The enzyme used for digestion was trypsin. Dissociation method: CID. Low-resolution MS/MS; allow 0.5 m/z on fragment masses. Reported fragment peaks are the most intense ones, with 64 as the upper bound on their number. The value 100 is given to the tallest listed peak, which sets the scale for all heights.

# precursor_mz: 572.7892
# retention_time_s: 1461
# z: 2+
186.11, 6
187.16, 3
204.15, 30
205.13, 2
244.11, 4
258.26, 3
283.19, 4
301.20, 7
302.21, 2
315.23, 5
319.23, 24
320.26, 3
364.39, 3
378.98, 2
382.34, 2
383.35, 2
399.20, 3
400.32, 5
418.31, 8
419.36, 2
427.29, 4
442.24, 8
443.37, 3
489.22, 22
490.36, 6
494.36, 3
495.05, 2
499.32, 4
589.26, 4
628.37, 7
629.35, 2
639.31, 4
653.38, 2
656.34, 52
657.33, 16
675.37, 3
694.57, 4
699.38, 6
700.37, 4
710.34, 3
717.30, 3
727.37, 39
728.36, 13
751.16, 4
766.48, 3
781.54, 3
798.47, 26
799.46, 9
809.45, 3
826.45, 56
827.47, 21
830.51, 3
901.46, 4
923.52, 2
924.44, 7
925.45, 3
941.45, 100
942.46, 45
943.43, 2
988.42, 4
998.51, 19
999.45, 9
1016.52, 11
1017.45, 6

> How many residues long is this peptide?
Its length is 13 residues.

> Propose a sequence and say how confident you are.
RGAGGAGEAVDGK
Estimated probability: 0.99
Other contenders: n/a

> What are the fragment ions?
y2 at 204.15; y3 at 319.23; b5-NH3 at 382.34; b5 at 399.20; y4-H2O at 400.32; y4 at 418.31; y4 M+1 at 419.36; a6 at 442.24; y5 at 489.22; y5 M+1 at 490.36; a7 at 499.32; a8 at 628.37; b8-NH3 at 639.31; b8 at 656.34; y7 at 675.37; a9 at 699.38; b9-NH3 at 710.34; b9 at 727.37; a10 at 798.47; b10-NH3 at 809.45; b10 at 826.45; b10 M+1 at 827.47; b11-H2O at 923.52; b11-NH3 at 924.44; b11-NH3 M+1 at 925.45; b11 at 941.45; b11 M+1 at 942.46; y12 at 988.42; b12 at 998.51; b12 M+1 at 999.45

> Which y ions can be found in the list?
y2, y3, y4, y5, y7 and y12.

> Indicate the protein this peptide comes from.
Uncharacterized protein (Bd0523, Q6MQE7, Bdellovibrio bacteriovorus), residues 390 to 402.

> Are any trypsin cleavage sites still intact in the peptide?
The peptide has 1, after R1.

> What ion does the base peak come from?
For m/z 941.45, the assignment is b11: the first 11 residues (RGAGGAGEAVD), charge 1+.